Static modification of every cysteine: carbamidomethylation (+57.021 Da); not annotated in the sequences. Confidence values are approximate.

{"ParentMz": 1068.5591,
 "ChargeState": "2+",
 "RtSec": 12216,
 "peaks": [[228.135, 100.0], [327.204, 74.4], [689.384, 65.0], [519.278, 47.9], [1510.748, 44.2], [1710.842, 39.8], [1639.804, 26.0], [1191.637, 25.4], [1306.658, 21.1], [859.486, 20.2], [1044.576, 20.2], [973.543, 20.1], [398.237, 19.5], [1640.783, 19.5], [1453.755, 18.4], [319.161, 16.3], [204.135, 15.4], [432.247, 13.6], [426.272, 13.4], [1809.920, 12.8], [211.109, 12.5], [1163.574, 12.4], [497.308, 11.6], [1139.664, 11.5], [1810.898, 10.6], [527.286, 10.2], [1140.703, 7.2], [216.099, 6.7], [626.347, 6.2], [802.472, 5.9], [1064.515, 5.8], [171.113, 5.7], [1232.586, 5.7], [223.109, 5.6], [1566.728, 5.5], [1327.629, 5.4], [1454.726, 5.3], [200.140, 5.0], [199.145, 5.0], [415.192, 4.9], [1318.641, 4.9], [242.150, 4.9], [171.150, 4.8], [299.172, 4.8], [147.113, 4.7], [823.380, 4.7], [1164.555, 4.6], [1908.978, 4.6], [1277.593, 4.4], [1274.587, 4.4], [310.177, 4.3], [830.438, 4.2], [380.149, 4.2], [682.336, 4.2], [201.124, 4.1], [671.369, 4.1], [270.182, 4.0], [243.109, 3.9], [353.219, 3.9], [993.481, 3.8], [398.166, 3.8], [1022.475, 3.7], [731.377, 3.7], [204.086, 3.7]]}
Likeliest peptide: VQVVAEGFDFANGIGISLDGK
Assignment confidence: 0.90
Modifications: none; Precursor error: +6.4 ppm; Share of listed intensity explained: 79%; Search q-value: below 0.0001; From protein: Serum paraoxonase/arylesterase 1 (Pon1, P52430); Location: 213-233
Labelled peaks: y1 = 147.113; VA internal = 171.113; VV-CO internal = 171.150; VV internal = 199.145; a2 = 200.140; IS internal = 201.124; y2 = 204.135; b2-NH3 = 211.109; b2 = 228.135; ANG internal = 243.109; VVA internal = 270.182; b3-NH3 = 310.177; y3 = 319.161; b3 = 327.204; b4 = 426.272; y4 = 432.247; b5 = 497.308; y5 = 519.278; b6 = 626.347; y7-H2O = 671.369; y7 = 689.384; y8 = 802.472; b8 = 830.438; y9 = 859.486; y10 = 973.543; y11 = 1044.576; b11 = 1163.574; y12 = 1191.637; y13 = 1306.658; y14 = 1453.755; y15 = 1510.748; y16 = 1639.804; y17 = 1710.842; y18 = 1809.920; y19 = 1908.978

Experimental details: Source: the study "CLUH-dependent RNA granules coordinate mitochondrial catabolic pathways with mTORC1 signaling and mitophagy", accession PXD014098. The origin of the sample is Mus musculus. Conditions of this sample: material: primary hepatocytes; genotype: liver-specific Cluh knockout. The protein sample was treated with trypsin for digestion. Instrument = Q Exactive; fragmentation = HCD.